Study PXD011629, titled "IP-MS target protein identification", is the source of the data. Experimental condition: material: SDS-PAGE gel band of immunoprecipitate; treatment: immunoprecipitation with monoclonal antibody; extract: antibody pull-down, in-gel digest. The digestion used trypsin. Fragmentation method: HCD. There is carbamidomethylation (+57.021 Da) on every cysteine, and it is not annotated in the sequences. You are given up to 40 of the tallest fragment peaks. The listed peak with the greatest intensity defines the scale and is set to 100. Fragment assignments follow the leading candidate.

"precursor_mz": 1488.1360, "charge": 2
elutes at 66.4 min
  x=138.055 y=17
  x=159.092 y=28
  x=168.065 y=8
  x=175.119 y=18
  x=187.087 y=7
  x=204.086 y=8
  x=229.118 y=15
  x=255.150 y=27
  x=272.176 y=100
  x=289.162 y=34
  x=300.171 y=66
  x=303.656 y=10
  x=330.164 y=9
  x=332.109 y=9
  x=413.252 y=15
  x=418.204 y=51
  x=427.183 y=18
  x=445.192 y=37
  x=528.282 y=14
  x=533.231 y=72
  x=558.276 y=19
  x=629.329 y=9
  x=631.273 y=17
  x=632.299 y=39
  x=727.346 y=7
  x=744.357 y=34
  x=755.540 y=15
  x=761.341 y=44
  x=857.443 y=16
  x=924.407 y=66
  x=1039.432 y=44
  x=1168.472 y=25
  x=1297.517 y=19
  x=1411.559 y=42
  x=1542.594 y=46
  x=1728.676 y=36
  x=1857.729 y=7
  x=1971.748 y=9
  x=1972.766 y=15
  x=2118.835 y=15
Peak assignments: 175.119 (y1); 289.162 (y2); 418.204 (y3); 533.231 (y4); 632.299 (y5); 761.341 (y6); 924.407 (y7); 1039.432 (y8); 1168.472 (y9); 1297.517 (y10); 1411.559 (y11); 1542.594 (y12); 1728.676 (y13); 1857.729 (y14); 1971.748 (y15); 2118.835 (y16); 300.171 (b2); 413.252 (b3); 528.282 (b4); 629.329 (b5); 744.357 (b6); 857.443 (b7); 272.176 (a2); 229.118 (int. LD); 330.164 (int. LDT); 332.109 (int. DTD); 445.192 (int. LDTD); 159.092 (imm(W)); 1972.766 (y15+i)
Candidates:
  WILDTDIFNEWMNEEDYEVDENR	99%
Theoretical neutral mass: 2974.2603 Da
Precursor error: -1.0 ppm
Cleavages seen: 21 of 22
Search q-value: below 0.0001
Protein match: SWI/SNF complex subunit SMARCC1 (SMARCC1, Q92922)
Location: 269-291
Protein's organism: Homo sapiens
Neutral mass: 2974.257 Da
Residues whose order the peaks leave open: W1-I2